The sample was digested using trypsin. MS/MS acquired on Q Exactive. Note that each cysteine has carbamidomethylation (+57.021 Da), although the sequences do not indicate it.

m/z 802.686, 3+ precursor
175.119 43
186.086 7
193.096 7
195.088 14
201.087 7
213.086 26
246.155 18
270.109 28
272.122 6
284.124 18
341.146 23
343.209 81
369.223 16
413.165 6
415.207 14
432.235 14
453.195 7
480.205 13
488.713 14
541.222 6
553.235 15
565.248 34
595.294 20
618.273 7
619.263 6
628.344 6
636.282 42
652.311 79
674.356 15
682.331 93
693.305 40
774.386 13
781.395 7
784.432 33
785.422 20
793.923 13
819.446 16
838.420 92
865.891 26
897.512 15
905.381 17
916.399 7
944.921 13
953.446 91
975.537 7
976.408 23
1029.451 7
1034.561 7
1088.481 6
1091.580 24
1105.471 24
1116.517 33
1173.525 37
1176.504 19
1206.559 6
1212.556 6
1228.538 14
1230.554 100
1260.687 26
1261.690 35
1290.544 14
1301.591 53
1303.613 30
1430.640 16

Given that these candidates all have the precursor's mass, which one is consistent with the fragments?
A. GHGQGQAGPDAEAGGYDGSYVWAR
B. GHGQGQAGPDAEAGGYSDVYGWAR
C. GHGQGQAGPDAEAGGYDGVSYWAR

Answer C: GHGQGQAGPDAEAGGYDGVSYWAR. The matched b and y ions number 23 for A, 22 for B and 25 for C.

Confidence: confident
Assignments: y1 at 175.119, internal GQ at 186.086, b2 at 195.088, internal AE at 201.087, internal PD at 213.086, y2 at 246.155, internal GPD at 270.109, internal AEA at 272.122, internal PDA at 284.124, internal AGPD at 341.146, internal PDAE at 413.165, y3-NH3 at 415.207, y3 at 432.235, b10(2+) at 453.195, b11-NH3(2+) at 480.205, b11(2+) at 488.713, internal PDAEAG at 541.222, b12(2+) at 553.235, b6 at 565.248, y4 at 595.294, b7-H2O at 618.273, b7-NH3 at 619.263, b7 at 636.282, y5 at 682.331, b8 at 693.305, y6 at 781.395, y7 at 838.420, b10 at 905.381, y8 at 953.446, b11 at 976.408, b12 at 1105.471, y9 at 1116.517, y10 at 1173.525, b13 at 1176.504, y11-H2O at 1212.556, y11 at 1230.554, b15 at 1290.544, y12 at 1301.591, y13 at 1430.640